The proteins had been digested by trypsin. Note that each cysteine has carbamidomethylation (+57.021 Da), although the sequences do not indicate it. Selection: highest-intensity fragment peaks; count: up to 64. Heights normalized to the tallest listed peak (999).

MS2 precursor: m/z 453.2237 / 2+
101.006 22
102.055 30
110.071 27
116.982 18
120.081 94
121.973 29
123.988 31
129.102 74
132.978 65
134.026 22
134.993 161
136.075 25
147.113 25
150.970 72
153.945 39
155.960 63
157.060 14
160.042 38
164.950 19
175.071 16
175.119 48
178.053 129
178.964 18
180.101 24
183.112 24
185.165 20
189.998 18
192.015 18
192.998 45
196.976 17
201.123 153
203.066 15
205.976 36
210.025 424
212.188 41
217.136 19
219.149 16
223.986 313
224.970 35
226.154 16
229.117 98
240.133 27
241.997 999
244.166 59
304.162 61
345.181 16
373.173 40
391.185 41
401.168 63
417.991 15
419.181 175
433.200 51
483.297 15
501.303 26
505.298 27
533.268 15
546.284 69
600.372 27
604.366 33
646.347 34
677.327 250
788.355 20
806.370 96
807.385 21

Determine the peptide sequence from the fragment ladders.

The precursor ion at m/z 453.2237 carries charge 2+, so its neutral mass is 904.433 Da.

y-ion ladder, read starting at the C-terminus, from H2O plus a proton (19.018):
y1 175.119: +156.101 = R
y2 304.162: +129.043 = E
y3 433.200: +129.038 = E
y4 546.284: +113.084 = L/I
y5 677.327: +131.043 = M
y6 806.370: +129.043 = E
Remaining mass between the last y ion and MH+: 99.07 = V

Peptide: VEMLEER | calculated mass: 904.432 Da. The ladders do not distinguish L from I.

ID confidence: very strong
Ions assigned:
m/z 175.119: y1
m/z 304.162: y2
m/z 433.200: y3
m/z 546.284: y4
m/z 677.327: y5
m/z 806.370: y6
m/z 229.117: b2
m/z 788.355: y6-H2O
m/z 201.123: a2
m/z 102.055: immonium E
m/z 807.385: y6 isotope